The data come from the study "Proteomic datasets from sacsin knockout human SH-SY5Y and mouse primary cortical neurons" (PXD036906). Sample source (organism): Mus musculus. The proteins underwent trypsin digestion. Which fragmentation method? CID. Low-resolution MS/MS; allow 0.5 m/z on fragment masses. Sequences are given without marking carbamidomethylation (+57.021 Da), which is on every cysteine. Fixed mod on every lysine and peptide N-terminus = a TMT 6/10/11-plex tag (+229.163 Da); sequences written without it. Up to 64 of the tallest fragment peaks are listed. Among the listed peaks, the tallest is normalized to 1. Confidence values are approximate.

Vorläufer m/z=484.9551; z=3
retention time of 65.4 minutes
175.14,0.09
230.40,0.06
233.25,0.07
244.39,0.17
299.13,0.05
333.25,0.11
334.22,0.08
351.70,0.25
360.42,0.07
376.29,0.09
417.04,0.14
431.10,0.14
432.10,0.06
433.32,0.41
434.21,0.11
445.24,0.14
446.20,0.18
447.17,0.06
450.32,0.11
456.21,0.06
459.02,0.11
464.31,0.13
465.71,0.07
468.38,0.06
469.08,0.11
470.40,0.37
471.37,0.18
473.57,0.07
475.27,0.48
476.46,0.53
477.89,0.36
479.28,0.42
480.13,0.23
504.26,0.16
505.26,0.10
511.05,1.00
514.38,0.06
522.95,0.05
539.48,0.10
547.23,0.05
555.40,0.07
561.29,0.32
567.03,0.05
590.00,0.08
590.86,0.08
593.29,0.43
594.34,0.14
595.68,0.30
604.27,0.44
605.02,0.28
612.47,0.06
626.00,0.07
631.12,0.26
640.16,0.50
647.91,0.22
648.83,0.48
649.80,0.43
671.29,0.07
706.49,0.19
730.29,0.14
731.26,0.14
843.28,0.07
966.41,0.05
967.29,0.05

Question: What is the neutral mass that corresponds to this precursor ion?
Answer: 1451.843 Da, from (m/z − 1.00728) × 3.

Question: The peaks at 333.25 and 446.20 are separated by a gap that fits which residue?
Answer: gap=112.95; residue=leucine or isoleucine (L/I); residue mass=113.08

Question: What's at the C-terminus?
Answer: R (arginine).

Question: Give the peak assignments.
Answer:
y1+ +R 175.14
y3+ +SA 333.25
y4+ +L 446.20
y5+ +F 593.29
y6+ +I 706.49
y8+ +PY 966.41
b2++ +TR 244.39
b5++ +PYI 431.10
b6++ +F 504.26
b7++ +L 561.29
b8++ +S 604.27
b9++ +A 640.16
b4-NH3+ 730.29
b9-H2O++ 631.12
precursor-H2O+++ 479.28
y4+ M+1 447.17
y5+ M+1 594.34

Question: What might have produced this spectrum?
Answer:
1. TRPYIFLSAR - 0.98

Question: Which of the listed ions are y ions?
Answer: y1, y3, y4, y5, y6 and y8.

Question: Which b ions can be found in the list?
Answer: b2, b5, b6, b7, b8 and b9.